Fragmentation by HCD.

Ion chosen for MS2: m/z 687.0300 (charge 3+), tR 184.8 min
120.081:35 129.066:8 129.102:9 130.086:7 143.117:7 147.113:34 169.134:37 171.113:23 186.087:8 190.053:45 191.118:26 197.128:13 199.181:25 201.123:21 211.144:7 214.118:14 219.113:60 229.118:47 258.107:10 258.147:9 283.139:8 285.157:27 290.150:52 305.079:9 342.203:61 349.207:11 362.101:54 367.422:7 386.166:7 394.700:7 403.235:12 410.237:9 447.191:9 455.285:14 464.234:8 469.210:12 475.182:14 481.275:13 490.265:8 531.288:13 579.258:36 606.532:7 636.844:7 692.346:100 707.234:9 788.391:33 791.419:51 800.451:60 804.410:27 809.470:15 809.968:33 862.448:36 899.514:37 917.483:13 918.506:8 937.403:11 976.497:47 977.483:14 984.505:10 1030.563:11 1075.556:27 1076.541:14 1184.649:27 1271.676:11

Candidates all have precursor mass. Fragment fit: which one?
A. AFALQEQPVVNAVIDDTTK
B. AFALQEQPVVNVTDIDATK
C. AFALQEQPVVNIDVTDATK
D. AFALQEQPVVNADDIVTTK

A

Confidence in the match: 0.99
Fragment assignments: 692.346 is y6, 219.113 is b2, 290.150 is b3, 791.419 is y7, 976.497 is y9, 229.118 is int. ID, 169.134 is int. PV-CO, 862.448 is y8, 579.258 is y5, 120.081 is F immonium, 147.113 is y1, 788.391 is b7, 285.157 is int. VNA, 1075.556 is y10, 191.118 is a2, 171.113 is int. AV, 201.123 is int. ID-CO, 214.118 is int. VN, 197.128 is int. PV, 481.275 is int. PVVNA, 531.288 is b5, 403.235 is b4, 349.207 is y3, 1271.676 is y12, 258.107 is int. QE, 984.505 is b9, 410.237 is int. PVVN, 129.102 is y1-H2O, 186.087 is int. NA, 464.234 is y4, 130.086 is y1-NH3, 386.166 is int. QEQ, 143.117 is int. AV-CO